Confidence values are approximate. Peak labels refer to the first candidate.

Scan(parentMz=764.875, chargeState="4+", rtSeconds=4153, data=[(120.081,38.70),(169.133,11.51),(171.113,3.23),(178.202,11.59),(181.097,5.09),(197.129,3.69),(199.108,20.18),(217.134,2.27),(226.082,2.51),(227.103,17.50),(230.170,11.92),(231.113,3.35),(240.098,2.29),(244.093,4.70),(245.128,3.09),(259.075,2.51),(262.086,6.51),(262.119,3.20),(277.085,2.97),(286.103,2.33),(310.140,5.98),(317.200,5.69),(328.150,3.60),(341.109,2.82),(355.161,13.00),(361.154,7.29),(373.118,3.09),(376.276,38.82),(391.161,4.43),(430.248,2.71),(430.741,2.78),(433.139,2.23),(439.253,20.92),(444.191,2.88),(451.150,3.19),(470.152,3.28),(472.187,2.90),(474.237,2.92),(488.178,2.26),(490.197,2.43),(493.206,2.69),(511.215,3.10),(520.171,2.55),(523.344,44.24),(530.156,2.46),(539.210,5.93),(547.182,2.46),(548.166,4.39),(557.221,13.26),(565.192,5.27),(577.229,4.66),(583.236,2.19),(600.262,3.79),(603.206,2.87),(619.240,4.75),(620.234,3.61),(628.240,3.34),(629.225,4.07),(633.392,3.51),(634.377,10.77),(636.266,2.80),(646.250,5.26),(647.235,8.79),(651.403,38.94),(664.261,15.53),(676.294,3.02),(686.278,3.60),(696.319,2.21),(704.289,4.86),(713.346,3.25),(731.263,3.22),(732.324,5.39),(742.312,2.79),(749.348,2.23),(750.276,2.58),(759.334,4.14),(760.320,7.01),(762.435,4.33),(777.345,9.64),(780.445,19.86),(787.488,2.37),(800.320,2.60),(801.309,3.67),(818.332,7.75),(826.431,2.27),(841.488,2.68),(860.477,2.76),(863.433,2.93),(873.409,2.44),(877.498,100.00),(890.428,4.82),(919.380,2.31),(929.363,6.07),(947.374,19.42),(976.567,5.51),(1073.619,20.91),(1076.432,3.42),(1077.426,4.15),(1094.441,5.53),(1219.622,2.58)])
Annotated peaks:
y5	877.498
y2	523.344
y3	651.403
y1	376.276
F immonium	120.081
y5 2+	439.253
y7	1073.619
int(PT)	199.108
y4	780.445
int(PE)	227.103
b6	664.261
int(PTEGGD)	557.221
int(PEQ)	355.161
whole tag	230.170
int(PV-CO)	169.133
y3-NH3	634.377
b7	777.345
b6-NH3	647.235
int(M[+15.9949]NV)	361.154
b7-NH3	760.320
int(M[+15.9949]N)	262.086
int(PTE-H2O)	310.140
y6	976.567
b5	565.192
b6-H2O	646.250
int(PT-H2O)	181.097
b8	890.428
int(NE)	244.093
int(FNE)	391.161
b5-NH3	548.166
y4-H2O	762.435
b7-H2O	759.334
b6-CH4SO	600.262
int(PV)	197.129
int(PTE)	328.150
y3-H2O	633.392
b7-CH4SO	713.346
int(PT-CO)	171.113
int(FN)	262.119
b4	451.150
int(FP)	245.128
int(EM[+15.9949])	277.085
y12 2+	863.433
int(M[+15.9949]NVL)	474.237
a6	636.266
y5-NH3 2+	430.741
y5-NH3	860.477
y5-H2O 2+	430.248
int(EM[+15.9949]-H2O)	259.075
int(NE-H2O)	226.082
b5-H2O	547.182
b8-NH3	873.409
int(EM[+15.9949]NV)	490.197
b3-H2O	286.103
int(FP-CO)	217.134
b8-CH4SO	826.431
b4-H2O	433.139
a7	749.348
ID: SSEM[+15.9949]NVLIPTEGGDFNEFPVPEQFK[+229.1629] (confident, 99%)
Modifications: oxidation on M4 and a TMT 6/10/11-plex tag on K25; Calculated monoisotopic mass: 3055.4688 Da; Explained intensity: 78%; Bonds covered: 13 of 24; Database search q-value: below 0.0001; Species: Mus musculus; Observed mass: 3055.471 Da; Order not fixed by the main ion series: S1-M4, P9-G13, D14-F18

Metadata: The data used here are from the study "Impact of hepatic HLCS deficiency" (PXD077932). The sample analysed here came from Mus musculus. Sample conditions: run type: fraction series; material: liver; genotype: Hlcs floxed; time: 24 h fasted; tmt mix: eGFP-injected control and iCre-injected Hlcs liver knockout; fraction: 17. Proteolytic enzyme: trypsin. Spectra were acquired by HCD fragmentation; the instrument was Orbitrap Fusion Lumos.